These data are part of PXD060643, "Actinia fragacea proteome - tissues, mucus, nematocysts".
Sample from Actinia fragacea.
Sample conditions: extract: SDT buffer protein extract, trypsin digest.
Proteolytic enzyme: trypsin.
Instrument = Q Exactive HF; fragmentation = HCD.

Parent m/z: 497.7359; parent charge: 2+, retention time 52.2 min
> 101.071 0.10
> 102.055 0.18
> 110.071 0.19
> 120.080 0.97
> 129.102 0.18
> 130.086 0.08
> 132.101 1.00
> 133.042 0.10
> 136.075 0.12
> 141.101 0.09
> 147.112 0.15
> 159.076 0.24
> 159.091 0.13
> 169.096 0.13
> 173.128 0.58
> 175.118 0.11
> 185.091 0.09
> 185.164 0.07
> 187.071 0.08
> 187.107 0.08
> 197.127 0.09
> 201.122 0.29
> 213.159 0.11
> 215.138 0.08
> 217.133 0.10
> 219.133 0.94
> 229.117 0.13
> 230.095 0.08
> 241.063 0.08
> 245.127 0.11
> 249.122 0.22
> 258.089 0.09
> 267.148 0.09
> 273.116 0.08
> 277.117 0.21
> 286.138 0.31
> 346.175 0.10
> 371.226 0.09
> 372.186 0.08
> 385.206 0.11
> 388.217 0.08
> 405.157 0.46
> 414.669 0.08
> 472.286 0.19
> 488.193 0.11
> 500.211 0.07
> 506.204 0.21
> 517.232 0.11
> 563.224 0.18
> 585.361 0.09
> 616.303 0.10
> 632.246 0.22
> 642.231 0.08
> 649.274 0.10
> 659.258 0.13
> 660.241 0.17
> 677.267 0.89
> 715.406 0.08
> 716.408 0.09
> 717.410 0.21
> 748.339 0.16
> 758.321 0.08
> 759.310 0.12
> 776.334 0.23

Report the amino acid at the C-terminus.
That is leucine or isoleucine (L/I).

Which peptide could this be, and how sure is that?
{"C(cam)PFTGNVSI": "99%"}

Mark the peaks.
y1+ +I	132.10
y2+ +S	219.13
b2+ +C(cam)P	258.09
b3+ +F	405.16
b4+ +T	506.20
b5+ +G	563.22
b6+ +N	677.27
b7+ +V	776.33
y2-H2O+	201.12
b4-H2O+	488.19
b6-H2O+	659.26
b6-NH3+	660.24
b7-H2O+	758.32
b7-NH3+	759.31
a1+	133.04
a2+	230.10
a6+	649.27
a7+	748.34
int. TG	159.08
int. VS-H2O	169.10
int. VS	187.11
int. PF-CO	217.13
int. PF	245.13
int. FT	249.12
int. TGN	273.12
int. PFT	346.18
int. TGNV	372.19
int. PFTGNV	616.30
imm(F)	120.08

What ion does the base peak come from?
The peak at m/z 132.101 belongs to y1+, i.e. the last residue (I), charge 1+.

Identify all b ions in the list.
b2, b3, b4, b5, b6 and b7.